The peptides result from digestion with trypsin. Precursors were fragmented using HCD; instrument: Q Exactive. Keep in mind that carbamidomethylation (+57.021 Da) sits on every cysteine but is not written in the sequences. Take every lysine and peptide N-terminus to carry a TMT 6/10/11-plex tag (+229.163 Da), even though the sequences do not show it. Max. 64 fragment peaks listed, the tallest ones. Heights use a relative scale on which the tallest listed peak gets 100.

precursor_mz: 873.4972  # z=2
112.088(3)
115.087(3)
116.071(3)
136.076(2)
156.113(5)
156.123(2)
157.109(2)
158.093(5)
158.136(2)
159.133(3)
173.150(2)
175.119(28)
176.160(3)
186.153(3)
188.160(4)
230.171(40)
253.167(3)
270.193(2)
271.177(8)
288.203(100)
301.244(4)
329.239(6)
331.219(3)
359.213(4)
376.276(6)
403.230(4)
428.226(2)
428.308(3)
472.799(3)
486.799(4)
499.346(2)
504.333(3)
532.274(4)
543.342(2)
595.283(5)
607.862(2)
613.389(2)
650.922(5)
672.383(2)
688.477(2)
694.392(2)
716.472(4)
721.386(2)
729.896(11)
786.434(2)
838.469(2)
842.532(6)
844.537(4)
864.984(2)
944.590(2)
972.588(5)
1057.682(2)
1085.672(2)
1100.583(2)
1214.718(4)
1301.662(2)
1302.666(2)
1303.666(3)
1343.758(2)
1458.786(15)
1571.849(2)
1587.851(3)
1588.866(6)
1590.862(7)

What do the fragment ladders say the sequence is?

The precursor sits at m/z 873.4972 with charge 2+, so the neutral mass is 1744.980 Da.

y ions, from the C-terminus, starting at water plus a proton (19.018):
y1 175.119: +156.101 = R
y2 288.203: +113.084 = L/I
y3 403.230: +115.027 = D
y4 532.274: +129.044 = E
Subtracting the last y ion from MH+: 1213.71 = an unresolved gap

For the b series, read from the N-terminus and start from a proton (1.007):
b1 359.213: +358.206 = E with the terminal +229.16
b2 716.472: +357.259 = K(+229.16)
b3 844.537: +128.065 = Q
b4 972.588: +128.051 = Q
b5 1085.672: +113.084 = L/I
b6 1214.718: +129.046 = E
b7 1343.758: +129.040 = E
b8 1458.786: +115.028 = D
From the last b ion up to MH+ less water: 269.19 = possibly L/I + R (order not shown)

Match = EKQQLEEDLR, mass (calc.) = 1744.973 Da. Telling L from I takes more than these masses.

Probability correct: 99%
Assignments: 175.119: y1, 288.203: y2, 403.230: y3, 532.274: y4, 694.392: y9²⁺, 359.213: b1, 716.472: b2, 844.537: b3, 972.588: b4, 1085.672: b5, 543.342: b5²⁺, 1214.718: b6, 607.862: b6²⁺, 1343.758: b7, 672.383: b7²⁺, 1458.786: b8, 729.896: b8²⁺, 786.434: b9²⁺, 157.109: y1-H2O, 158.093: y1-NH3, 270.193: y2-H2O, 271.177: y2-NH3, 721.386: b8-NH3²⁺, 331.219: a1, 688.477: a2, 944.590: a4, 1057.682: a5, 864.984: precursor-NH3²⁺, 112.088: immonium R-NH3, 230.171: intact tag